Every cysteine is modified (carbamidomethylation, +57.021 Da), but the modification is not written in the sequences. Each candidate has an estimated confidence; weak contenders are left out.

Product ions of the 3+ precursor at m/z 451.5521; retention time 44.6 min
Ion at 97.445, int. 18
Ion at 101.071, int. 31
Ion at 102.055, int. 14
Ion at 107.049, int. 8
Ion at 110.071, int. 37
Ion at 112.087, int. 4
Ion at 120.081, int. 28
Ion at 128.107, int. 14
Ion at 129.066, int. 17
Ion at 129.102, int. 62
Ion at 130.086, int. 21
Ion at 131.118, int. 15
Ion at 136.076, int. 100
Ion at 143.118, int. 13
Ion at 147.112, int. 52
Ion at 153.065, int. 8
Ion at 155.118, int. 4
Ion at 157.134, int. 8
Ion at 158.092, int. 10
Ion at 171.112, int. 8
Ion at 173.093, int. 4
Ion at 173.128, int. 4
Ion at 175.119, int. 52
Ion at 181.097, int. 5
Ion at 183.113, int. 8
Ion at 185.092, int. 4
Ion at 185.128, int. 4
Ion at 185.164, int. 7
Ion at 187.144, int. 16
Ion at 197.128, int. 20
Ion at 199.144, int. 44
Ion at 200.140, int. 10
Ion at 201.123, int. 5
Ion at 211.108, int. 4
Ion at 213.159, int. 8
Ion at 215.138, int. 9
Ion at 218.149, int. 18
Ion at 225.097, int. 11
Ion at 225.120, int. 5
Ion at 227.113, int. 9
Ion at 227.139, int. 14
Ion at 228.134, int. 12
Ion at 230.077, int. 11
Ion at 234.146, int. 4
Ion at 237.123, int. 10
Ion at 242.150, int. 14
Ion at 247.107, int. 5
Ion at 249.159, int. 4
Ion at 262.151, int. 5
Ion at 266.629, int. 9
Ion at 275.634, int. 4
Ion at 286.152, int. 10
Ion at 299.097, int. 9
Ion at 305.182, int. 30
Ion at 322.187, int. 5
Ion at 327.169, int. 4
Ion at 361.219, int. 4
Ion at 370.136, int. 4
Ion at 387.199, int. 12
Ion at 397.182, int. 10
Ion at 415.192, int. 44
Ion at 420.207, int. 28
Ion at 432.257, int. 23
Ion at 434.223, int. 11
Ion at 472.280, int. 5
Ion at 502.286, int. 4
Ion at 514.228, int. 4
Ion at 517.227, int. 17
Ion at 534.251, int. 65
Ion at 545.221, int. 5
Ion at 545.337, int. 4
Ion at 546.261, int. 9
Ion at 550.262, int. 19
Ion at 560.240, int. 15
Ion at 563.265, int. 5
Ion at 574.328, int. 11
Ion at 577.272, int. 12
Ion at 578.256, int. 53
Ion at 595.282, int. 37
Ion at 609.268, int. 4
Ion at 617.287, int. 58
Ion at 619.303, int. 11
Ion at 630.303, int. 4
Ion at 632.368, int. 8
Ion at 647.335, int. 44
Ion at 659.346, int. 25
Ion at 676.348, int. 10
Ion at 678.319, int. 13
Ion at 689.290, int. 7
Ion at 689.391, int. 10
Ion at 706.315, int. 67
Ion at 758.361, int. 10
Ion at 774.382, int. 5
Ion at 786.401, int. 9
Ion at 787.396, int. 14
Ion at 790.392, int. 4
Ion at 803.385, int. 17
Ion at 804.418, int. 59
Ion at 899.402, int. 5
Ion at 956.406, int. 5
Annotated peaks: y1 = 147.112, y2 = 218.149, y3 = 305.182, y4 = 420.207, y5 = 534.251, y6 = 647.335, b2 = 286.152, b3 = 415.192, b4 = 578.256, b5 = 706.315, y1-H2O = 129.102, y1-NH3 = 130.086, y2-H2O = 200.140, y2-NH3 = 201.123, y5-NH3 = 517.227, y6-NH3 = 630.303, y7-NH3 = 758.361, b3-H2O = 397.182, b4-H2O = 560.240, b5-NH3 = 689.290, a1 = 102.055, a3 = 387.199, a4 = 550.262, a5 = 678.319, int(REYQ) = 577.272, Imm-Q = 101.071, Imm-R-NH3 = 112.087, Imm-Y = 136.076
Candidate peptides: {"[+42.0106]-SREYQLNDSAK": "90%"}
Molecular formula: C56H89N17O22; Theoretical neutral mass: 1351.6368 Da; Matched intensity: 47%; Bond coverage: 9 of 10; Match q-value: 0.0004; Protein's organism: Mus musculus; Neutral mass: 1351.634 Da

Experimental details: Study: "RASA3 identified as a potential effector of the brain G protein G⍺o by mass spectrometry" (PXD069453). Biological source: Mus musculus. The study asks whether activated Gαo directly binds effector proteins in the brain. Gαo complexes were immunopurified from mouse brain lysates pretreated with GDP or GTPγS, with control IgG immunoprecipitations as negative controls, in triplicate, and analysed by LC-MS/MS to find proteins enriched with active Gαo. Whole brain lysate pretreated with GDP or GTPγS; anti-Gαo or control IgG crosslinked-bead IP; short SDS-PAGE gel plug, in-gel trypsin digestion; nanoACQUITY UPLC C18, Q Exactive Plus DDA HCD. Experimental condition: material: whole brain lysate immunoprecipitate; treatment: anti-Gαo IP, GDP; dose: 100 µM nucleotide; extract: gel plug in-gel tryptic digest. enzyme=trypsin. For these measurements the instrument was Q Exactive Plus and fragmentation was done by HCD.